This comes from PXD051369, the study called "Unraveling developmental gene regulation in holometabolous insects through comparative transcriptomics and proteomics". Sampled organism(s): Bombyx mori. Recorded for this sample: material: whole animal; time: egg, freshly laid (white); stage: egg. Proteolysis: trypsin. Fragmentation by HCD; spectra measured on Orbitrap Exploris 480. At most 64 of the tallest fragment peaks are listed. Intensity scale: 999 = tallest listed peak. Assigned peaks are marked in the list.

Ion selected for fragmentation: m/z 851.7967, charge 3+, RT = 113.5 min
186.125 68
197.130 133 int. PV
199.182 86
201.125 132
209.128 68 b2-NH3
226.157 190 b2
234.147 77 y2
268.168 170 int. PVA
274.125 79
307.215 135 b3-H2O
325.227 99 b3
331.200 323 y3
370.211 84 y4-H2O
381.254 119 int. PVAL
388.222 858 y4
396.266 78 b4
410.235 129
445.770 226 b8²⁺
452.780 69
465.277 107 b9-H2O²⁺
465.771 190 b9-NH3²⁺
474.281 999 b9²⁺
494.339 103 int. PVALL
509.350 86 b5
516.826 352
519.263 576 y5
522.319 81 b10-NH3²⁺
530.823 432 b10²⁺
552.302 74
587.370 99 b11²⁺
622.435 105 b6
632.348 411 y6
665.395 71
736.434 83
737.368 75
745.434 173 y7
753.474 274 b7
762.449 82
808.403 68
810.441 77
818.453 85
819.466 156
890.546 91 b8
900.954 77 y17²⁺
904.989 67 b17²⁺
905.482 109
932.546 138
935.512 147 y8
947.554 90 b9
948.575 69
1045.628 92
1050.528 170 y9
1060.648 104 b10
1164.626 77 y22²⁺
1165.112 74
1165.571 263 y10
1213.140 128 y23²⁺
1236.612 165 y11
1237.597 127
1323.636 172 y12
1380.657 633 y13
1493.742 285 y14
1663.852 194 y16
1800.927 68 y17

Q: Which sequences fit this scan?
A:
1. KPVALLMHGLLGSADDW[Trp->Kynurenin]LLMGPSK - good

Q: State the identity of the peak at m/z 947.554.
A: It is b9 at m/z 947.554: the first 9 residues (KPVALLMHG), charge 1+.

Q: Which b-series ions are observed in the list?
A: b2, b3, b4, b5, b6, b7, b8, b9, b10, b11 and b17.

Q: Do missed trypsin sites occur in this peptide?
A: Zero.

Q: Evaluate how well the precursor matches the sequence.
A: m/z (calc) = 851.7904; error = +7.4 ppm.